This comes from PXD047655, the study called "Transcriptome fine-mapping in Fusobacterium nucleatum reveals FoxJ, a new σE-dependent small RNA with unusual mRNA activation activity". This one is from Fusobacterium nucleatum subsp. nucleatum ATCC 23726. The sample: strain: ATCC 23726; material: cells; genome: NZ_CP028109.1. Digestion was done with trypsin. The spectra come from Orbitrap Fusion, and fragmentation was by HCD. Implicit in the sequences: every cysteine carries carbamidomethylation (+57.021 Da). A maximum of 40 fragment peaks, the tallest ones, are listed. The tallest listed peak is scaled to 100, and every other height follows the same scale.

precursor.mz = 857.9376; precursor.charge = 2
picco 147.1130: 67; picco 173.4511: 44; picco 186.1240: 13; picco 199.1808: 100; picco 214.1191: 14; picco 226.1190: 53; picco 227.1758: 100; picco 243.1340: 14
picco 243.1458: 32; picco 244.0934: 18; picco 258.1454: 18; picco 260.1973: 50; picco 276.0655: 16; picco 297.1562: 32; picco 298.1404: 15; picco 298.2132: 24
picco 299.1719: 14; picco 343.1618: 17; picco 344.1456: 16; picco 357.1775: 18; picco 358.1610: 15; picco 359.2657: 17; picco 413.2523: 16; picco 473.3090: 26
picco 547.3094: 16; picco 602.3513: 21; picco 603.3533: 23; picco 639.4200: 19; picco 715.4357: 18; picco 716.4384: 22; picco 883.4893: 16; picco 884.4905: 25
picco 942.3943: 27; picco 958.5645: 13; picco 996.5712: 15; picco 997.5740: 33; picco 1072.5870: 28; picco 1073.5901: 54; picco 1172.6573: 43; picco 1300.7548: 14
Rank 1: IDGHDFEQILSALEK
Assignment confidence: 60%
Neutral mass: 1713.861 Da
Fragment matches: [(147.1130, "y1"), (258.1454, "a3"), (547.3094, "y5"), (942.3943, "b8")]